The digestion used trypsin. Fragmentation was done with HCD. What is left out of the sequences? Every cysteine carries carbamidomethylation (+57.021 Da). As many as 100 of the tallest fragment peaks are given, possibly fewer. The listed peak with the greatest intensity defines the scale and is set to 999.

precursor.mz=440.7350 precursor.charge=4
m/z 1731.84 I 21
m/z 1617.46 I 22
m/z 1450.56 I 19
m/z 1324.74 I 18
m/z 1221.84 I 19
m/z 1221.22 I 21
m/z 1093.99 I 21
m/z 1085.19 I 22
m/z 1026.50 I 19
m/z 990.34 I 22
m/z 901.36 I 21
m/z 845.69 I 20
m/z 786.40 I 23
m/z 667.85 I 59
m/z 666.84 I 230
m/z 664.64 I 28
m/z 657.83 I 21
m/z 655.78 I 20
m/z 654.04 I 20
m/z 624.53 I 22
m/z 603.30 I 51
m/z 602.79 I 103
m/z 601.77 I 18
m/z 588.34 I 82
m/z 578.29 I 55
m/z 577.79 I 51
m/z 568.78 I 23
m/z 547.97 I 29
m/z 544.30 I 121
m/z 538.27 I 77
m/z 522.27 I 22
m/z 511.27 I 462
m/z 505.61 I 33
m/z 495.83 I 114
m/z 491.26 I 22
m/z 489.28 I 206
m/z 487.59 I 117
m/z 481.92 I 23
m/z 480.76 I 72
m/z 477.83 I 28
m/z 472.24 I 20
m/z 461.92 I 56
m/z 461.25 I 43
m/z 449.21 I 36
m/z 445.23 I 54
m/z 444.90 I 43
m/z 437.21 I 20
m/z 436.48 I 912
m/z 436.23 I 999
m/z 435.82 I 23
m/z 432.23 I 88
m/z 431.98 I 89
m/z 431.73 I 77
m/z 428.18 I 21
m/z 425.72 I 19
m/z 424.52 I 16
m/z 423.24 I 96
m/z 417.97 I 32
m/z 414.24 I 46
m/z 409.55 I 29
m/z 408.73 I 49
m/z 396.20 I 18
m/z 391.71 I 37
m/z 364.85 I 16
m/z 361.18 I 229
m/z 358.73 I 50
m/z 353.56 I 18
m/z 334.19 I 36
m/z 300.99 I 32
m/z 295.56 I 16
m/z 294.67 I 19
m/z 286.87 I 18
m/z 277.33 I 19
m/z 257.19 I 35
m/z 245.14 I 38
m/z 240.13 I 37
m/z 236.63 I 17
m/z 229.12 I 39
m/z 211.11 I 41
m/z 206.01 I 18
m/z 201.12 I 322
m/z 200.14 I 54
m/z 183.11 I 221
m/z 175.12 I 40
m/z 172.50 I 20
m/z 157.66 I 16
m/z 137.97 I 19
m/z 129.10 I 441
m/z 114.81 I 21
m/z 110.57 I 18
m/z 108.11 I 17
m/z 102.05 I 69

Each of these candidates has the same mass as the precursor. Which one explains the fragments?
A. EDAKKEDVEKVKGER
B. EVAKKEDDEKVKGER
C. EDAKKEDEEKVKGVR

Option B. Matched b and y ions: 9 for A, 17 for B and 3 for C.

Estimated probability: 99%
What each peak is: 102.05 a(1), 175.12 y(1), 200.14 internal-AK, 201.12 a(2), 211.11 b(2)-H2O, 229.12 b(2), 236.63 y(4)-NH3²⁺, 245.14 y(4)²⁺, 257.19 internal-KK, 294.67 y(5)²⁺, 334.19 b(6)-H2O²⁺, 358.73 y(6)²⁺, 361.18 y(3), 391.71 b(7)-H2O²⁺, 414.24 y(7)-H2O²⁺, 423.24 y(7)²⁺, 436.23 precursor-H2O⁴⁺, 436.48 precursor-NH3⁴⁺, 444.90 y(11)³⁺, 445.23 y(11)³⁺ iso1, 449.21 b(8)-H2O²⁺, 472.24 y(4)-NH3, 480.76 y(8)²⁺, 487.59 y(12)³⁺, 489.28 y(4), 511.27 y(13)³⁺, 538.27 y(9)²⁺, 544.30 y(14)³⁺, 577.79 b(10)-H2O²⁺, 578.29 b(10)-H2O²⁺ iso1, 588.34 y(5), 602.79 y(10)²⁺, 657.83 y(11)-H2O²⁺, 666.84 y(11)²⁺